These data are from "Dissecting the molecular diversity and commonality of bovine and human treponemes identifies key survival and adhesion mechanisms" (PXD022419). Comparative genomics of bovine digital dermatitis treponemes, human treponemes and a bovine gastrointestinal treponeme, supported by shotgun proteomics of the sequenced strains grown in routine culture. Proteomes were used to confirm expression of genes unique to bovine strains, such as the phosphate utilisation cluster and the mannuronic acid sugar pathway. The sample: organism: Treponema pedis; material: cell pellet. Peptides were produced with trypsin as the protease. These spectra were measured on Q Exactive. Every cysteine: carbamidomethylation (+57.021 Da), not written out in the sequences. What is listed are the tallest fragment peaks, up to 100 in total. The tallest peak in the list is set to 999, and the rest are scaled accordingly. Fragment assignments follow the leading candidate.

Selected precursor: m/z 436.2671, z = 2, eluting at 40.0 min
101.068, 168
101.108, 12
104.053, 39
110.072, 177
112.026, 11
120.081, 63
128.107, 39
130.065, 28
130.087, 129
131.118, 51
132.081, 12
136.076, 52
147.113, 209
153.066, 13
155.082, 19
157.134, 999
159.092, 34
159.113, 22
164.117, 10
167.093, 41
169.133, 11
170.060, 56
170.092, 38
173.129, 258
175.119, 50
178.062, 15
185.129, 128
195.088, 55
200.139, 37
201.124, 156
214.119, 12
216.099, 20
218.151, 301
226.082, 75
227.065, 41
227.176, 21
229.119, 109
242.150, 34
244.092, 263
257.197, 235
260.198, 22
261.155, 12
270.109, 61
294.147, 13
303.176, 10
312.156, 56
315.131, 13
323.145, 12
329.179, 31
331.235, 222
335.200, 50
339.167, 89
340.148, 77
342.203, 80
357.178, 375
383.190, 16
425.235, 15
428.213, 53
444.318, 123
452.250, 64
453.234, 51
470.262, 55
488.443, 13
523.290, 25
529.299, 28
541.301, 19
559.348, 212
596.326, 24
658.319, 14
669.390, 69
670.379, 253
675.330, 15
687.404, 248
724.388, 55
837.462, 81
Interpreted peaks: imm(K) 101.108 | y1-NH3 130.087 | y1 147.113 | a2 157.134 | b2 185.129 | y2-H2O 200.139 | y2-NH3 201.124 | int(QD-CO) 216.099 | y2 218.151 | int(IL) 227.176 | int(DI) 229.119 | int(LQ) 242.150 | int(QD) 244.092 | y3 331.235 | y6-H2O(2+) 335.200 | int(DIL) 342.203 | int(LQD) 357.178 | b4 428.213 | y4 444.318 | int(LQDI) 470.262 | b5-H2O 523.290 | b5 541.301 | y5 559.348 | y6-H2O 669.390 | y6-NH3 670.379 | y6 687.404
Call: ALQDILAK
ID confidence: 99%
Lower-ranked matches: none in contention
Mods: none; Calculated mass: 870.5175 Da; Bonds covered: 6 of 7; Source protein: C4-type zinc ribbon domain-containing protein (TPE_1782, S6A4A2); Residues: 11-18; Stretches of unproven order: A1-L2